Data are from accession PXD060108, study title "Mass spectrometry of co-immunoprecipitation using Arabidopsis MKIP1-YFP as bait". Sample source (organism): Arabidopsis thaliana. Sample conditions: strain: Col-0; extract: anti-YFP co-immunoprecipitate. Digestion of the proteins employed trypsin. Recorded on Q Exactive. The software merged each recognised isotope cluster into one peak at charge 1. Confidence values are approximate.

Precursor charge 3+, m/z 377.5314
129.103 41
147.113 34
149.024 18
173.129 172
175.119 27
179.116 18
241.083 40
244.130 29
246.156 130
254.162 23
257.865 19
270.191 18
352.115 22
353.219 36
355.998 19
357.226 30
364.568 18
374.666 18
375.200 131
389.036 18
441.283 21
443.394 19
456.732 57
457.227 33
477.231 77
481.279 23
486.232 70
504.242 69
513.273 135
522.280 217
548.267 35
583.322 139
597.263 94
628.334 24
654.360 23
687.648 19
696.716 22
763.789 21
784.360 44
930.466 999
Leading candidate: SIRPEATNDK
How sure: confident
Alternatives: n/a
Mods: none
Intensity explained: 69%
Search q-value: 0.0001
Identified fragments:
* 147.113 = y1
* 477.231 = y4
* 548.267 = y5
* 930.466 = y8
* 522.280 = y9^2
* 357.226 = b3
* 179.116 = b3^2
* 583.322 = b5
* 654.360 = b6
* 129.103 = y1-H2O
* 244.130 = y2-H2O
* 456.732 = y8-H2O^2
* 457.227 = y8-NH3^2
* 513.273 = y9-H2O^2
* 173.129 = a2
* 254.162 = int(RP)
* 270.191 = int(IR)